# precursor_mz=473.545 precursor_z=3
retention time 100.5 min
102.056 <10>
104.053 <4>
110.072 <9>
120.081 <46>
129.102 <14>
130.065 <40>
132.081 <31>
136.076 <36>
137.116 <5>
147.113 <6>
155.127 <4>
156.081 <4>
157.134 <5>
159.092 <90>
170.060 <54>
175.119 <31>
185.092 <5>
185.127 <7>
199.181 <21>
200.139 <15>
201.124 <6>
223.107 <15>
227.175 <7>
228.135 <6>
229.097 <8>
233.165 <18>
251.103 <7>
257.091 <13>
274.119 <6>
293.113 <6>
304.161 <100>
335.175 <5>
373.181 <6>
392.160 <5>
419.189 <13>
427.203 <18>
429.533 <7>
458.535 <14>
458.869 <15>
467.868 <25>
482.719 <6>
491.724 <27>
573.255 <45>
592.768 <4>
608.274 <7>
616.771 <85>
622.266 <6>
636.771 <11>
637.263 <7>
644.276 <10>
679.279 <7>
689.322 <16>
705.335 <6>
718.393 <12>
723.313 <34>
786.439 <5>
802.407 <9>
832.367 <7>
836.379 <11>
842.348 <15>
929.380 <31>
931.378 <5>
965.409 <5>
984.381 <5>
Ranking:
1. WSYEMFRN[Deamidated]ER	near certain
Share of listed intensity explained: 53%
Interpreted peaks: [(102.056, "imm(E)"), (104.053, "imm(M)"), (120.081, "imm(F)"), (136.076, "imm(Y)"), (159.092, "imm(W)"), (175.119, "y1"), (223.107, "internal SY-28"), (251.103, "internal SY"), (274.119, "b2"), (293.113, "internal YE"), (304.161, "y2"), (419.189, "y3"), (427.203, "y6^2"), (467.868, "parent-17^3"), (482.719, "y7-18^2"), (491.724, "y7^2"), (573.255, "y8^2"), (616.771, "y9^2"), (705.335, "y5-17"), (836.379, "y6-17"), (965.409, "y7-17")]

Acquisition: The sample originates from Homo sapiens. Recorded for this sample: material: prostate tissue, FFPE radical prostatectomy; extract: whole cell protein extract, FASP digest; method: super-SILAC spike-in, SAX fractionation, Q Exactive. Digestion enzyme: trypsin. Fragmentation was carried out by HCD.